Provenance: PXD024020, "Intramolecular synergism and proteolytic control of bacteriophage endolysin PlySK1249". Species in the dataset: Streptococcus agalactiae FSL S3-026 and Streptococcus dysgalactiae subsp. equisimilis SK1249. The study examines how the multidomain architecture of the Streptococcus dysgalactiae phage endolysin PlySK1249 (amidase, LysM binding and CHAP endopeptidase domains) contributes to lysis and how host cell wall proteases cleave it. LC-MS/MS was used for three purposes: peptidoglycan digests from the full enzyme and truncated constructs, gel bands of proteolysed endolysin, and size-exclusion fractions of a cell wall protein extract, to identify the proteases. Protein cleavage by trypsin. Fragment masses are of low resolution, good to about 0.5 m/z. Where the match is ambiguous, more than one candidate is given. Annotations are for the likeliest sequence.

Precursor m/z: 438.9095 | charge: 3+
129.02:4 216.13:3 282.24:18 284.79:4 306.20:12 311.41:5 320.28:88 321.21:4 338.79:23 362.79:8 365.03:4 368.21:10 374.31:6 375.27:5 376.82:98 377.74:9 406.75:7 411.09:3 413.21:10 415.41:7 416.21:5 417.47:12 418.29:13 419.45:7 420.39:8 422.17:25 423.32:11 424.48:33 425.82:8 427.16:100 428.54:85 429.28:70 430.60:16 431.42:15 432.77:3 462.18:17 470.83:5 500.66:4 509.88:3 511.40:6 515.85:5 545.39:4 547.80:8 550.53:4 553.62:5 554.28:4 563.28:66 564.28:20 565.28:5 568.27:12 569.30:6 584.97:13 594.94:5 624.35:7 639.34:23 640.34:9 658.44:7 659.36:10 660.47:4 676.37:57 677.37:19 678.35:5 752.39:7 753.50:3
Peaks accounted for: 427.16: b8^2+; 376.82: b7^2+; 320.28: b6^2+; 563.28: y5; 676.37: y6; 422.17: b4-17; 639.34: b6; 338.79: y6^2+; 564.28: y5 isotope; 677.37: y6 isotope; 282.24: y5^2+; 462.18: y4; 418.29: b8-18^2+; 584.97: b11^2+ or y11-18^2+; 568.27: b5; 368.21: b7-17^2+ or b7-18^2+; 659.36: y6-17; 640.34: b6 isotope; 752.39: b7; 569.30: b5 isotope; 374.31: y7^2+; 470.83: b9^2+; 660.47: y6-17 isotope; 753.50: b7 isotope
Sequences that fit:
1. KPVNEAITSVEK (strong, 90%)
Chemical formula: C57H99N15O20; Calculated mass: 1313.7191 Da; Precursor error: -9.4 ppm; Specificity: one end was not made by the enzyme; Order not shown by the fragments: K1-E5, V10-K12